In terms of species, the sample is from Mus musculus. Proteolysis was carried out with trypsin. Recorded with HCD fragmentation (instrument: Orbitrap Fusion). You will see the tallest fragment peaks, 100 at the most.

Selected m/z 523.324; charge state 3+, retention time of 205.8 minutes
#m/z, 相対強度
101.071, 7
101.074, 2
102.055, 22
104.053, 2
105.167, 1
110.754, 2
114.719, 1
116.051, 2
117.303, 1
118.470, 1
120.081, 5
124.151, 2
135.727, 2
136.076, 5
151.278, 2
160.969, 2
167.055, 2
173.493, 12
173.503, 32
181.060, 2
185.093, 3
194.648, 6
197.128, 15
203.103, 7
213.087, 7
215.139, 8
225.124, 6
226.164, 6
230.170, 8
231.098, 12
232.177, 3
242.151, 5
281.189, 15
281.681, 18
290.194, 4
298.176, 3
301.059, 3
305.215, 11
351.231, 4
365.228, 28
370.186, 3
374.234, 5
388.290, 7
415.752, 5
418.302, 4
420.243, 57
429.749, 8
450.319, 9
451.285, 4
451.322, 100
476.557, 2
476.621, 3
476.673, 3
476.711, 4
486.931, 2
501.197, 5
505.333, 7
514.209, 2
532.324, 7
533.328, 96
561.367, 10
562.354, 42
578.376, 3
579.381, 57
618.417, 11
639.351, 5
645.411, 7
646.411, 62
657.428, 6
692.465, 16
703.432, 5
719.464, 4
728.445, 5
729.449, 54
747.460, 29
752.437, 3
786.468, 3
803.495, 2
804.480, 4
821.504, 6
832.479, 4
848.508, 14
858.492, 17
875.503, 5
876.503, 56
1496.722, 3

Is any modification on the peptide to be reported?
Yes. To be listed: a TMTpro tag on the N-terminus and a TMTpro tag on K8.

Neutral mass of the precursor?
Evaluating 3 × (m/z − 1.00728) gives 1566.950 Da.

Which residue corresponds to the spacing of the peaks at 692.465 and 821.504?
The distance between the peaks is 129.039, which fits the residue mass of glutamate (E), 129.043.

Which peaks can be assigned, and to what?
- y1, 451.322
- y1++, 226.164
- y2, 579.381
- y2++, 290.194
- y3, 692.465
- y4, 821.504
- b1, 420.243
- b2, 533.328
- b3, 646.411
- b4, 747.460
- b5, 876.503
- y2-H2O, 561.367
- y2-NH3, 562.354
- y2-NH3++, 281.681
- y4-H2O, 803.495
- y4-NH3, 804.480
- b4-H2O, 729.449
- b5-H2O, 858.492
- a2, 505.333
- a3, 618.417
- a4, 719.464
- a5, 848.508
- int LT-H2O, 197.128
- int TE-CO, 203.103
- int TE-H2O, 213.087
- int LT, 215.139
- int TE, 231.098
- int LQ, 242.151
- imm(Q), 101.071
- imm(E), 102.055
- cleaved tag, 305.215

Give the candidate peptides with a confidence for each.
{"(tmtpro)-DLLTELQK(tmtpro)": 0.99}

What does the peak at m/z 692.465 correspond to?
The peak at m/z 692.465 is assigned to y3, which represents the last 3 residues (LQK), charge 1+.